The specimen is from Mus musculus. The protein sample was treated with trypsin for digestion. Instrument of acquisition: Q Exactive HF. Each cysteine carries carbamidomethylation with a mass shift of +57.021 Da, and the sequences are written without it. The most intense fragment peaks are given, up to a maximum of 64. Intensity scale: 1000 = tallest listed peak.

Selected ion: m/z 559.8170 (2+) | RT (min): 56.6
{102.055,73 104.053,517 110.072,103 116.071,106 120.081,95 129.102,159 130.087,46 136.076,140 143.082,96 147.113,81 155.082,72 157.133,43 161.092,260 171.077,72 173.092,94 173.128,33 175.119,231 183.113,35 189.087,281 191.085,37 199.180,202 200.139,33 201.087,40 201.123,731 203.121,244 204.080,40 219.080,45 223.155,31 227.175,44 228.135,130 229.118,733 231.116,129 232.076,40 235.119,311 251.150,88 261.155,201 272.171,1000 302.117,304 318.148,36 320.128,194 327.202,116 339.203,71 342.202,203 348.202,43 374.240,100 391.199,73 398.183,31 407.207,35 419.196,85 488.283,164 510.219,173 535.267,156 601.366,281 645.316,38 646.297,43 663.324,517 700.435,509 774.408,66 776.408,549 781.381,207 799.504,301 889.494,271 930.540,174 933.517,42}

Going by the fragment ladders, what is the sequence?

The precursor m/z of 559.8170 at charge 2+ translates to a neutral mass of 1117.619 Da.

y series, reading in from the C-terminus, initial value water plus a proton (19.018):
y1 147.113: +128.095 = K
y2 261.155: +114.042 = N
y3 374.240: +113.085 = L/I
y4 488.283: +114.043 = N
y5 601.366: +113.083 = L/I
y6 700.435: +99.069 = V
y7 799.504: +99.069 = V
y8 930.540: +131.036 = M
Last y -> MH+ (whole peptide): 188.09 = a gap that may be S + T (this step gives no order)

b ladder (N-terminus first), start = proton (1.007):
b2 189.087: +188.080 = a gap that may be G + M, or S + T (this step gives no order)
b3 320.128: +131.041 = M
b4 419.196: +99.068 = V

Reading, N- to C-terminus: <188.080>MVVLNLNK (unresolved stretches are given as masses). L stands for leucine or isoleucine, which have the same mass.

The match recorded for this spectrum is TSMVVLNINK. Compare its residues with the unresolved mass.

- TS: calculated 188.080, observed 188.080
The whole peptide comes to 1117.617 Da, against 1117.619 measured.

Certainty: 0.99
Ion assignments:
  147.11 y1 +K
  261.16 y2 +N
  374.24 y3 +I
  488.28 y4 +N
  601.37 y5 +L
  700.44 y6 +V
  799.50 y7 +V
  930.54 y8 +M
  189.09 b2 +TS
  320.13 b3 +M
  419.20 b4 +V
  129.10 y1-18
  130.09 y1-17
  171.08 b2-18
  302.12 b3-18
  161.09 a2
  391.20 a4
  318.15 internal SMV
  327.20 internal VLN
  104.05 immonium M